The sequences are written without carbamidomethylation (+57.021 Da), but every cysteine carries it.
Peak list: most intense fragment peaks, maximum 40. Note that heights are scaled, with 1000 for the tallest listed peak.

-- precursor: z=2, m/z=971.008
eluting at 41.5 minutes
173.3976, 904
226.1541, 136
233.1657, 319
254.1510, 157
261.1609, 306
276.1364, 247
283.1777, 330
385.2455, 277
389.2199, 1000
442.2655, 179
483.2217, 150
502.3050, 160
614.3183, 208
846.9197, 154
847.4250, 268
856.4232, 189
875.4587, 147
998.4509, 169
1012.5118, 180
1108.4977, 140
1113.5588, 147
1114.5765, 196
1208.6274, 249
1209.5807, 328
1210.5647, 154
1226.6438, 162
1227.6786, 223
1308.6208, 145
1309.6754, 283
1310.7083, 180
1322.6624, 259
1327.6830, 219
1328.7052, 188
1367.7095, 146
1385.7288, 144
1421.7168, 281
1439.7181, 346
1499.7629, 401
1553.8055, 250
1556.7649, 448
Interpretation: IFQITSNAHTLTGDGPGVL (prob. 99%)
Elemental formula: C86H137N23O28
Calculated monoisotopic mass: 1940.0003 Da
Bond coverage: 10 of 18
Protein: Succinate dehydrogenase flavoprotein subunit (sdhA, A0A0D8FVX5)
Protein positions: 210-228
Peptide ends: one end was not made by the enzyme
Residues the ladder does not order: I1-F2, T5-A8, G13-D14, P16-L19
Fragment matches:
| m/z | ion |
|---|---|
| 385.2455 | y4 |
| 442.2655 | y5 |
| 614.3183 | y7 |
| 1439.7181 | y15 |
| 261.1609 | b2 |
| 389.2199 | b3 |
| 502.3050 | b4 |
| 875.4587 | b8 |
| 1012.5118 | b9 |
| 1113.5588 | b10 |
| 1226.6438 | b11 |
| 1327.6830 | b12 |
| 1499.7629 | b14 |
| 1556.7649 | b15 |
| 1421.7168 | y15-H2O |
| 1208.6274 | b11-H2O |
| 1309.6754 | b12-H2O |
| 1367.7095 | b13-NH3 |
| 846.9197 | b17-H2O 2+ |
| 847.4250 | b17-NH3 2+ |
| 233.1657 | a2 |
| 254.1510 | internal-PGV |
| 276.1364 | internal-FQ |

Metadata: Organism(s): Ferrimicrobium acidiphilum DSM 19497. Peptides were produced with trypsin as the protease. Precursors were fragmented using HCD; instrument: Orbitrap Fusion.